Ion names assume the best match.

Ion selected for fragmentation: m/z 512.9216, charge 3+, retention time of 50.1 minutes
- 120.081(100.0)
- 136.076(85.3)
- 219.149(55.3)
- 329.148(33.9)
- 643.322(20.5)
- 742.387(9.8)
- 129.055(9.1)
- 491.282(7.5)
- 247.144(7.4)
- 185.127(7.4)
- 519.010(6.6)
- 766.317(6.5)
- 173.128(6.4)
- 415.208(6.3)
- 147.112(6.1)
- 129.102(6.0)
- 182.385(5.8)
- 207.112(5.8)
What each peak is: 120.081: immonium F; 219.149: a2; 643.322: y5; 742.387: y6; 247.144: b2; 415.208: y3; 147.112: y1; 129.102: y1-H2O
Proposed peptide: FVASFNEVIDHMK, good
Modifications: none
Precursor mass error: -0.8 ppm
Cleavages seen: 5 of 12
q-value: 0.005

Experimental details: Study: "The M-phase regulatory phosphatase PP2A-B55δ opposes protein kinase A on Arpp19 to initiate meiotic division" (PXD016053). This one is from Xenopus laevis. Enzyme: trypsin. Data acquired on Q Exactive Plus.